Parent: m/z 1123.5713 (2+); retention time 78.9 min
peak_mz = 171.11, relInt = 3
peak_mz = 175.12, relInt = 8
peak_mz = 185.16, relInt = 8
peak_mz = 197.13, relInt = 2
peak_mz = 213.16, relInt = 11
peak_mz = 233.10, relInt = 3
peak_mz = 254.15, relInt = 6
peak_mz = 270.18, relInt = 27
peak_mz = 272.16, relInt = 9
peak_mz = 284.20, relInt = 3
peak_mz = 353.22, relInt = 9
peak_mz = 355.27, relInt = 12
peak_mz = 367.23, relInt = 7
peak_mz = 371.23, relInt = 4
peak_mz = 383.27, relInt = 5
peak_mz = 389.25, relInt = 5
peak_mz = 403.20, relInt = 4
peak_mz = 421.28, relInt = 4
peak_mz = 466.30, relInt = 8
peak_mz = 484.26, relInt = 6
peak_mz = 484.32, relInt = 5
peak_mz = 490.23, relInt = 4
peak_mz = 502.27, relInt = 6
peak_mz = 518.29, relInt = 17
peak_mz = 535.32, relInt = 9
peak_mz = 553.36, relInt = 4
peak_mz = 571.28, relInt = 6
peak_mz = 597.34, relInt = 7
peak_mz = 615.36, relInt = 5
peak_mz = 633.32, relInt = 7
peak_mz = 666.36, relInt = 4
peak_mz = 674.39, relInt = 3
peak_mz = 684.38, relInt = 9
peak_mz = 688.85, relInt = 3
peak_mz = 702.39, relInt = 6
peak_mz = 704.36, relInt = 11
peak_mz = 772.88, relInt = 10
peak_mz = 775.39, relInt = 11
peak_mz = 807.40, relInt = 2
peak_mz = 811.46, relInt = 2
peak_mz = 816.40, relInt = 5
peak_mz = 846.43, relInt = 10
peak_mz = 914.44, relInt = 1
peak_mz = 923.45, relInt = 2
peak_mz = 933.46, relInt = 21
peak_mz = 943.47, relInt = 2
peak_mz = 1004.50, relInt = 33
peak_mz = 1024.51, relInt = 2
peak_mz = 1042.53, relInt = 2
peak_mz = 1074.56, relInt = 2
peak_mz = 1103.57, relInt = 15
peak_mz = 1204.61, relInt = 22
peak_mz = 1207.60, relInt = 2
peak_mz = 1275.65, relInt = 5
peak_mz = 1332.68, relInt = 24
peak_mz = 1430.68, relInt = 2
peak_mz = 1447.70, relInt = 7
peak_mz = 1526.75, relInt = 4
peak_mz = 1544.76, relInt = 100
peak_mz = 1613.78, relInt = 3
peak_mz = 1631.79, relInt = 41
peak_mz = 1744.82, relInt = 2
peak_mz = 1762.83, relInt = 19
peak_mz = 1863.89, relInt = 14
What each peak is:
171.11 int(LG)
175.12 y1
185.16 a2
213.16 b2
233.10 int(TM)
254.15 int(GLT-H2O)
270.18 b3
272.16 int(GLT)
284.20 int(LGL)
355.27 a4
383.27 b4
389.25 y3
403.20 int(GLTM)
466.30 b5-H2O
518.29 y4
597.34 b6-H2O
615.36 b6
633.32 y5
674.39 a7
684.38 b7-H2O
702.39 b7
704.36 y6
772.88 y16++
775.39 y7
807.40 y17-H2O++
816.40 y17++
846.43 y8
933.46 y9
1004.50 y10
1024.51 b11-H2O
1042.53 b11
1103.57 y11
1204.61 y12
1275.65 y13
1332.68 y14
1430.68 y15-NH3
1447.70 y15
1526.75 y16-H2O
1544.76 y16
1613.78 y17-H2O
1631.79 y17
1744.82 y18-H2O
1762.83 y18
1863.89 y19
Top candidate: VLGLTMSPDGATVASAAADETLR, very strong
Modifications: none
Elemental formula: C94H160N26O35S
Backbone bonds with an ion: 20 of 22
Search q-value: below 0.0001
Protein match: Cell division cycle protein 20 homolog (Cdc20, Q9JJ66)
Protein's organism: Mus musculus
Neutral mass: 2245.128 Da
Residues the ladder does not order: V1-L2, T21-L22

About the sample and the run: The specimen is from Mus musculus. The sample: material: nuclear extract; extract: GFP-trap immunoprecipitate. Proteins were proteolysed with trypsin. Mass spectrometer Q Exactive HF-X, fragmentation HCD.